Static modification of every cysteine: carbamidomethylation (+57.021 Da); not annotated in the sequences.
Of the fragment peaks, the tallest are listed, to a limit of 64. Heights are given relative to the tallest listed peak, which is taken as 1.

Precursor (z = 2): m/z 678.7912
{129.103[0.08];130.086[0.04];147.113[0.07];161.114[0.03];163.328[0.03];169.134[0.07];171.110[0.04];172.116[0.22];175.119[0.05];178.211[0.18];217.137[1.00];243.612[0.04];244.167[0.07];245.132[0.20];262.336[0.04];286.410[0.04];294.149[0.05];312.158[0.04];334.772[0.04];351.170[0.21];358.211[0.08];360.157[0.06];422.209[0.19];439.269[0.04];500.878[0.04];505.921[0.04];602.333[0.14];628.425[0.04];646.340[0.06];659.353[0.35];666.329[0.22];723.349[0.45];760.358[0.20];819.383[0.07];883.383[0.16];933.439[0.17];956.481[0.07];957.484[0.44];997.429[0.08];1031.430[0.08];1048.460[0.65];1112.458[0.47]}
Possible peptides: {"MLDNCGPFAGM(ox)K": "99%"}
Intensity explained: 69%
Species: Trichoplusia ni
Peak assignments:
{129.103[0.08] "y1-H2O";130.086[0.04] "y1-NH3";147.113[0.07] "y1";161.114[0.03] "n/a";163.328[0.03] "n/a";169.134[0.07] "n/a";171.110[0.04] "n/a";172.116[0.22] "n/a";175.119[0.05] "n/a";178.211[0.18] "n/a";217.137[1.00] "a2";243.612[0.04] "n/a";244.167[0.07] "n/a";245.132[0.20] "b2";262.336[0.04] "n/a";286.410[0.04] "n/a";294.149[0.05] "y2";312.158[0.04] "n/a";334.772[0.04] "n/a";351.170[0.21] "y3";358.211[0.08] "y4-CH4SO";360.157[0.06] "b3";422.209[0.19] "y4";439.269[0.04] "n/a";500.878[0.04] "n/a";505.921[0.04] "n/a";602.333[0.14] "y6-CH4SO";628.425[0.04] "n/a";646.340[0.06] "n/a";659.353[0.35] "y7-CH4SO";666.329[0.22] "y6";723.349[0.45] "y7";760.358[0.20] "n/a";819.383[0.07] "y8-CH4SO";883.383[0.16] "y8";933.439[0.17] "n/a";956.481[0.07] "n/a";957.484[0.44] "n/a";997.429[0.08] "y9";1031.430[0.08] "n/a";1048.460[0.65] "y10-CH4SO";1112.458[0.47] "y10"}

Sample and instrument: The study's record names Spodoptera frugiperda and Trichoplusia ni. Experimental condition: strain: High Five; material: cells; extract: tryptic peptides, high pH reversed-phase prefractionated; method: MaxQuant Andromeda peak list, HCD FTMS. Protease for the digest: trypsin. Charge deconvolution was applied to those fragments whose charge was readable.